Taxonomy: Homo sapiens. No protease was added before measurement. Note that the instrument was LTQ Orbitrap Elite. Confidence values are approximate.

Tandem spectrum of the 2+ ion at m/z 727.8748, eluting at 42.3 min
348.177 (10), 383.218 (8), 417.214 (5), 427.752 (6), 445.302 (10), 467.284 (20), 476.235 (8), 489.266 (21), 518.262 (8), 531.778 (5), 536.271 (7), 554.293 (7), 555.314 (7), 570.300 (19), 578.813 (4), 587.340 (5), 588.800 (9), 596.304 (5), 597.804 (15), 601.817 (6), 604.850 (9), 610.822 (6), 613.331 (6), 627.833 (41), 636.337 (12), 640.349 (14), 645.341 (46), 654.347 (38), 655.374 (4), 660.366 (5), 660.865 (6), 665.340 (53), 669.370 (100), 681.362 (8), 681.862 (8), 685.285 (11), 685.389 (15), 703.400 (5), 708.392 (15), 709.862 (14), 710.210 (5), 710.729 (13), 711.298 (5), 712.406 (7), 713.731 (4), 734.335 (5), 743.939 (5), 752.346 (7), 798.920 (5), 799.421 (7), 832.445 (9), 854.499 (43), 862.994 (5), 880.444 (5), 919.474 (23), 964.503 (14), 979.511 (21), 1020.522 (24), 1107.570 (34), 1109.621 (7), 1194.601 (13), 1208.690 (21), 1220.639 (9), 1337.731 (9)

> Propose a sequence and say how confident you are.
* YASLTSEKVQSLE	very strong

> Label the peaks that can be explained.
mz,ion
348.177,y3 +SLE
476.235,y4 +Q
703.400,y6 +KV
832.445,y7 +E
919.474,y8 +S
1020.522,y9 +T
1220.639,y11 +SL
610.822,y11(2+)
536.271,b5
752.346,b7 +SE
880.444,b8 +K
979.511,b9 +V
1107.570,b10 +Q
554.293,b10(2+)
1194.601,b11 +S
597.804,b11(2+)
654.347,b12(2+) +L
685.389,y6-H2O
601.817,y11-H2O(2+)
417.214,b4-H2O
518.262,b5-H2O
734.335,b7-H2O
588.800,b11-H2O(2+)
645.341,b12-H2O(2+)